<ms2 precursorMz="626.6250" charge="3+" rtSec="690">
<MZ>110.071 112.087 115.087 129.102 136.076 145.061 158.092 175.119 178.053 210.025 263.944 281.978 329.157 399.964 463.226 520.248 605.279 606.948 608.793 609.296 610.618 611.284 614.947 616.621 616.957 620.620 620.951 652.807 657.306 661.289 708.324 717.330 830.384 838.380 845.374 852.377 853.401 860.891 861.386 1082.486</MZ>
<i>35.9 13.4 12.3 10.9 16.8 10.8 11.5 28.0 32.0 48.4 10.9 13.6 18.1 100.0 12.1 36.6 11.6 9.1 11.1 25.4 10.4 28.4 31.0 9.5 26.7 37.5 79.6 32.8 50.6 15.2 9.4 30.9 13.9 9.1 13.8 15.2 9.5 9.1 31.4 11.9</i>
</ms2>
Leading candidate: GSGSRQ[Deamidated]SPSYGRHGSGSGR
Confidence: almost certain, 99%
Competing matches: none in contention
Mods: deamidation on Q6 | Elemental formula: C73H116N30O29 | Calculated monoisotopic mass: 1876.8524 Da | Precursor mass error: +0.4 ppm | Explained intensity: 58% | Bond coverage: 9 of 18 | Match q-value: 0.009 | Precursor neutral mass: 1876.853 Da | Stretches of unproven order: G1-S2, G3-R5, P8-S9, Y10-R12, S15-G18
Peaks accounted for: H immonium = 110.071; R-NH3 immonium = 112.087; Y immonium = 136.076; b2+ = 145.061; y1-NH3+ = 158.092; y1+ = 175.119; y7++ = 329.157; y5+ = 463.226; y6+ = 520.248; y12++ = 609.296; b12++ = 611.284; p-H2O+++ = 620.620; p-NH3+++ = 620.951; y13++ = 652.807; y7+ = 657.306; b7+ = 661.289; b14++ = 708.324; y14++ = 717.330; y16-NH3++ = 830.384; b9+ = 845.374; b18++ = 852.377; y9-NH3+ = 853.401

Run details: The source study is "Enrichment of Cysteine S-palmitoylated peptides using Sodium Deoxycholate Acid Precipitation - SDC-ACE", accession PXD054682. The study covers Acyrthosiphon pisum and Mus musculus. Conditions of this sample: material: tissue membrane protein fraction (pooled TMT mix of six tissues); tmt channels: kidney, heart, brain, liver, brown adipose tissue, white adipose tissue (2 replicates each), tissue mixture; extract: SDC-ACE enriched de-palmitoylated peptides; method: TMTpro labelling, high pH RP fractionation, Orbitrap Exploris 480, HCD; fraction: high pH fraction 02. Cleavage enzyme: trypsin. The experiment used HCD for fragmentation.